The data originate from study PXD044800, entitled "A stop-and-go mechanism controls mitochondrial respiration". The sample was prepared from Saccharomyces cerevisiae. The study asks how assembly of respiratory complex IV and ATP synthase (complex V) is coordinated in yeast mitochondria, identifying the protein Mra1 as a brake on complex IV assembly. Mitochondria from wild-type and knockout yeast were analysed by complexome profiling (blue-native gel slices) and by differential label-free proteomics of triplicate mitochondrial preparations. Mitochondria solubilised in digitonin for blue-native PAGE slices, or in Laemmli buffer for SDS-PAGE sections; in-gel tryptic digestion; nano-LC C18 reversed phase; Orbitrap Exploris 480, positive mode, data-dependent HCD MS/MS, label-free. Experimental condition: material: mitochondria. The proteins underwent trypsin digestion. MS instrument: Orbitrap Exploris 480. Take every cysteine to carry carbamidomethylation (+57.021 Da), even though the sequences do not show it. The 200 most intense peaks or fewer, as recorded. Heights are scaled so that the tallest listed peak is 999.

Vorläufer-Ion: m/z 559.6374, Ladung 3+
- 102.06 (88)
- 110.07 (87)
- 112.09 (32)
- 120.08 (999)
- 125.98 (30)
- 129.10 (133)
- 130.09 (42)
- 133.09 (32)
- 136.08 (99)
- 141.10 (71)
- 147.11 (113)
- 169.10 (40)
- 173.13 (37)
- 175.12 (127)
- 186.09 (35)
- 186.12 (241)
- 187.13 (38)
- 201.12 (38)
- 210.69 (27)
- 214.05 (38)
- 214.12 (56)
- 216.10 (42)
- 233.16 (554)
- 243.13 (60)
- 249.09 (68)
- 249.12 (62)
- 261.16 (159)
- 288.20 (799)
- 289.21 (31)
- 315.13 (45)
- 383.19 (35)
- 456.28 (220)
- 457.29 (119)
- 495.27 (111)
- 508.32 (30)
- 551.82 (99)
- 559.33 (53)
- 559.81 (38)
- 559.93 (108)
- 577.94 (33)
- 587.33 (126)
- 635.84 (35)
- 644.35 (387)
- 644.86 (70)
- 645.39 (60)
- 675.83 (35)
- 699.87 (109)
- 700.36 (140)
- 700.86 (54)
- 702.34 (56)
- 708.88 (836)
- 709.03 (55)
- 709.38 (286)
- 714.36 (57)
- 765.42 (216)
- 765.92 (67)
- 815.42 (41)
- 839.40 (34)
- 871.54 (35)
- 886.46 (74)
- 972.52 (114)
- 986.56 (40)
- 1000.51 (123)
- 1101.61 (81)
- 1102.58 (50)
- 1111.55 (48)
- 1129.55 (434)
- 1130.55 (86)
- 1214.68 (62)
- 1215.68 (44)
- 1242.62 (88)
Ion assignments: 175.12 y1, 288.20 y2, 495.27 y8 2+, 551.82 y9 2+, 587.33 y10 2+, 644.35 y11 2+, 708.88 y12 2+, 765.42 y13 2+, 261.16 b2, 635.84 y11-NH3 2+, 699.87 y12-H2O 2+, 700.36 y12-NH3 2+, 233.16 a2, 173.13 internal IS-CO, 186.09 internal NA, 201.12 internal IS, 243.13 internal LE, 315.13 internal ENA, 102.06 imm(E), 112.09 imm(R-NH3), 120.08 imm(F), 289.21 y2 iso1, 644.86 y11 2+ iso1, 700.86 y12-NH3 2+ iso1, 709.38 y12 2+ iso1, 765.92 y13 2+ iso1
Proposed peptide: FLENAISTIREDLR (confidence 99%)
Formula: C73H121N21O24; Calculated monoisotopic mass: 1675.8893 Da; Precursor error: +0.6 ppm; Matched intensity: 61%; Cleavages seen: 8 of 13; Protein match: Mitochondrial metal transporter 2 (MMT2, Q08970); Organism: Saccharomyces cerevisiae; Neutral mass: 1675.890 Da